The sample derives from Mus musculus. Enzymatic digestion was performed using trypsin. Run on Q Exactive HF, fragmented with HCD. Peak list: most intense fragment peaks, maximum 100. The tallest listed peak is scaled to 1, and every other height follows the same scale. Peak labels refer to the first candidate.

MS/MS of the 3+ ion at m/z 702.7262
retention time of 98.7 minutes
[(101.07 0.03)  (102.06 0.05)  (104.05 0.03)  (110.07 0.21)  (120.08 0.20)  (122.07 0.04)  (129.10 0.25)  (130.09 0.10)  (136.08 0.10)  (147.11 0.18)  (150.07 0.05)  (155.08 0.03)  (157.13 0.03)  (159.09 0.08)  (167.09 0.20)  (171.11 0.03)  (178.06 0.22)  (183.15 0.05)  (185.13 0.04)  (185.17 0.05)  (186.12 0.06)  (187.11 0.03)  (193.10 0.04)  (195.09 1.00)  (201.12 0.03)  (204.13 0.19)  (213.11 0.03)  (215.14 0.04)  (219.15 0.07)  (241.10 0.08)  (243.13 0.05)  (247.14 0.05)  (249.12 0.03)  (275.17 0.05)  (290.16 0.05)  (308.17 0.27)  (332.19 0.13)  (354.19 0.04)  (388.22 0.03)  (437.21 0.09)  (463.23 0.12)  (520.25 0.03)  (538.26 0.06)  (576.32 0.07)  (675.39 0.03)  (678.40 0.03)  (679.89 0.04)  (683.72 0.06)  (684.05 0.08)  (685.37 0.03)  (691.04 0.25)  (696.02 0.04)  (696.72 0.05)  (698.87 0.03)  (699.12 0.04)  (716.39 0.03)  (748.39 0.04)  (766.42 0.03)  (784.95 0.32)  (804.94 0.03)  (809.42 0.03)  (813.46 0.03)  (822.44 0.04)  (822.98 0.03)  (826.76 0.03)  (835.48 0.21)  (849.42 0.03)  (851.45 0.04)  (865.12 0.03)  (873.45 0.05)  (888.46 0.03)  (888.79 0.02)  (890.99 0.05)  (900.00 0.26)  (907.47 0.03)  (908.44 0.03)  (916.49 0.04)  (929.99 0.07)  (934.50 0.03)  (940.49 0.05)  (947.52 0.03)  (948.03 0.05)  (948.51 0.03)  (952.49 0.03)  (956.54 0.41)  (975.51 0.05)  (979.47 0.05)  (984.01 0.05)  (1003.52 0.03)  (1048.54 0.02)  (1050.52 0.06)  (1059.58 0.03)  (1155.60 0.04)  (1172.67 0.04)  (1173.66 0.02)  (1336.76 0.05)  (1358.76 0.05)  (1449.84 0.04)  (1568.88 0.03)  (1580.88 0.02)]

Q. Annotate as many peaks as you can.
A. y1 +K = 147.11, y2 +G = 204.13, y3 +A = 275.17, y4 +G = 332.19, y5 +M = 463.23, y6 +I = 576.32, y7 +V = 675.39, y12 = 1358.76, y12++ = 679.89, y14++ +PI = 784.95, y15++ +T = 835.48, y16++ +E = 900.00, y17++ +L = 956.54, y18+++ +H = 683.72, b2 +GH = 195.09, b3 +L = 308.17, b4 +E = 437.21, b5 +T = 538.26, b12++ = 716.39, y1-H2O = 129.10, y1-NH3 = 130.09, y2-H2O = 186.12, y2-NH3 = 187.11, y16-H2O++ = 890.99, y17-NH3++ = 948.03, b3-H2O = 290.16, b5-H2O = 520.25, b14-H2O++ = 813.46, a2 = 167.09, precursor-H2O+++ = 696.72, internal-LE-CO = 215.14, internal-LE = 243.13, immonium E = 102.06, immonium M = 104.05, immonium H = 110.07, immonium W = 159.09, y18+++ M+1 = 684.05

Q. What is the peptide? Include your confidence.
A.
* GHLETPIWIERVVIMGAGK | secure, 99%